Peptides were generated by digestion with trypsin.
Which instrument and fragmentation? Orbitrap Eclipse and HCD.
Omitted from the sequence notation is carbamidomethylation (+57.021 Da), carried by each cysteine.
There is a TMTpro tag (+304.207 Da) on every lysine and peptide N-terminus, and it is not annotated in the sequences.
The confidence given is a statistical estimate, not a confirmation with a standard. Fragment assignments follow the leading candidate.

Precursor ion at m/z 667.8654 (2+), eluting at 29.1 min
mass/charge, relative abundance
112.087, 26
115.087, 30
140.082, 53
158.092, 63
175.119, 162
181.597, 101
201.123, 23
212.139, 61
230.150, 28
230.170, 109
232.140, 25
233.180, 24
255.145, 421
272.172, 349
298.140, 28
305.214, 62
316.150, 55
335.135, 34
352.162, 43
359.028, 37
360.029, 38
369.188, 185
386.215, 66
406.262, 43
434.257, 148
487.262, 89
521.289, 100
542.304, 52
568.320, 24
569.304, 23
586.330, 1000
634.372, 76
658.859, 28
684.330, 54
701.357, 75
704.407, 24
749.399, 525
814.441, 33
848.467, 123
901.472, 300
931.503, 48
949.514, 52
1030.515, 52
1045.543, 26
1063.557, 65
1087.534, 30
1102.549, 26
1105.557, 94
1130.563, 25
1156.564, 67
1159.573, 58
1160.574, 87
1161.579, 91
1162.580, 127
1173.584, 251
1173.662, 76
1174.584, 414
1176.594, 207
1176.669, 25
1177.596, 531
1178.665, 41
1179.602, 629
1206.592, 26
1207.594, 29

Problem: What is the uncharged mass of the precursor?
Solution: The calculation (m/z − 1.00728) × 2 returns 1333.716 Da.

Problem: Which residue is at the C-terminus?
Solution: Arginine, i.e. R.

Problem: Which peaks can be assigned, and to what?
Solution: [(112.087, "imm(R-NH3)"), (158.092, "y1-NH3"), (175.119, "y1"), (201.123, "internal-SL"), (255.145, "y2-NH3"), (272.172, "y2"), (298.140, "internal-SLD-H2O"), (305.214, "tag ion"), (316.150, "internal-SLD"), (369.188, "y3-NH3"), (386.215, "y3"), (406.262, "a1"), (434.257, "b1"), (487.262, "y4"), (521.289, "b2"), (568.320, "y5-H2O"), (569.304, "y5-NH3"), (586.330, "y5"), (634.372, "b3"), (658.859, "p-H2O(2+)"), (684.330, "y6-NH3"), (701.357, "y6"), (749.399, "b4"), (814.441, "y7"), (848.467, "b5"), (901.472, "y8"), (931.503, "b6-H2O"), (949.514, "b6"), (1045.543, "b7-H2O"), (1063.557, "b7")]

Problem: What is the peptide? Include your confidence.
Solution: ESLDVTNPR [firm]

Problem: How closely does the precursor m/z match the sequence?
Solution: m/z calculated: 667.8654. Resulting error: 0.0 ppm.

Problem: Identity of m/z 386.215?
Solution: The peak at m/z 386.215 comes from y3, that is, the last 3 residues (NPR), charge 1+.